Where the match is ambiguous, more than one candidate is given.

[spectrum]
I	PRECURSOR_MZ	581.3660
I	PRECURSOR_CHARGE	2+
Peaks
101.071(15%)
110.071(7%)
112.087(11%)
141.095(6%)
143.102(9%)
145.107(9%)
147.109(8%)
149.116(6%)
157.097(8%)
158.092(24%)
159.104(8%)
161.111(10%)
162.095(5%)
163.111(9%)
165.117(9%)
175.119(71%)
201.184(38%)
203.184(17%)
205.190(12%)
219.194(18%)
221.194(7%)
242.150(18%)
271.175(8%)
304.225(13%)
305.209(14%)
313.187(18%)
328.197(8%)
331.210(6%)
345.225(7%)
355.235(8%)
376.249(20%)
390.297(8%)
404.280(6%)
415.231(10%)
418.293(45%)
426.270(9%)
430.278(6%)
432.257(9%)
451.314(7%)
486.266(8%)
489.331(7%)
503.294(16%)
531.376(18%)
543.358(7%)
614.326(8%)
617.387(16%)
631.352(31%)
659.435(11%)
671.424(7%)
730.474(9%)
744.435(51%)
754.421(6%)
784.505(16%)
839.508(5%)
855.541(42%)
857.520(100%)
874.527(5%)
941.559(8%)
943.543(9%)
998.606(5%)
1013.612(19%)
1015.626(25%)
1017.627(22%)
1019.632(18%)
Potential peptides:
- (+304.21)-LLQASGLR (confidence 99%)
Modified residues: an iTRAQ 8-plex tag on the N-terminus; Formula: C44[13C]7H92N15[15N]O14; Precursor mass error: -0.8 ppm; Matched intensity: 41%; Cleavages seen: 7 of 7; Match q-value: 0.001; Species: Phaeodactylum tricornutum; Measured neutral mass: 1160.717 Da; Residues whose order the peaks leave open: none
Annotation:
ion	m/z
imm. Q	101.071
imm. R-NH3	112.087
y1-NH3	158.092
y1	175.119
internal LQ	242.150
y2-NH3	271.175
internal LQA	313.187
y3-NH3	328.197
y3	345.225
a1	390.297
y4-NH3	415.231
b1	418.293
y4	432.257
y5-NH3	486.266
y5	503.294
b2	531.376
y6-NH3	614.326
y6	631.352
b3	659.435
b4	730.474
y7	744.435
b6	874.527

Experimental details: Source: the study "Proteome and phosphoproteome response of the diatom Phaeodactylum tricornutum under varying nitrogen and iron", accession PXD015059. The biological source of the sample is Phaeodactylum tricornutum. Recorded for this sample: material: cells. Protein digestion was performed with trypsin. Note that the instrument was LTQ Orbitrap Velos.